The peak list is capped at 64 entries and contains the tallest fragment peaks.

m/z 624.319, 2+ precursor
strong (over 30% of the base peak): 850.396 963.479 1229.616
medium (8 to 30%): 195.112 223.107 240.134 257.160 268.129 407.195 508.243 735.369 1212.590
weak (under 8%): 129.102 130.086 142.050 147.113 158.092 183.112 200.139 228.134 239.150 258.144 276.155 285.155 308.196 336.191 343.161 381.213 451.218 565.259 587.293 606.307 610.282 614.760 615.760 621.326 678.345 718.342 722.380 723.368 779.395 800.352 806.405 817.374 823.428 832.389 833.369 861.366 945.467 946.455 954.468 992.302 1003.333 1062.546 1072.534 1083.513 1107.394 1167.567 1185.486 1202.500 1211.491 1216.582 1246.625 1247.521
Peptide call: [Carbamidomethyl]-QVLDNLTMEK
Assignment confidence: about even
Also possible: none in contention
Precursor neutral mass: 1246.623 Da
Annotated peaks:
963.479,y8
850.396,y7
268.129,b2-NH3
735.369,y6
257.160,a2
508.243,y4
407.195,y3
276.155,y2
147.113,y1
285.155,b2
833.369,y7-NH3
1062.546,y9
621.326,y5
946.455,y8-NH3
258.144,y2-H2O
823.428,b7-H2O
381.213,b3-NH3
1083.513,b9-H2O
129.102,y1-H2O
945.467,y8-H2O
723.368,b6-NH3
954.468,b8-H2O
158.092,a1
718.342,y6-NH3
343.161,LDN internal
610.282,b5-NH3
130.086,y1-NH3
200.139,NL-CO internal
832.389,y7-H2O
722.380,b6-H2O
228.134,NL internal

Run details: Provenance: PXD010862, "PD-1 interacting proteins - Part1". The sample derives from Mus musculus. Experimental condition: material: CD4+ effector T cells; extract: Strep-Tactin affinity purification of PD-1 complexes. enzyme=trypsin. Note that the instrument was Orbitrap Fusion Lumos. Fragments with a clear isotope pattern were recalculated as singly charged ions.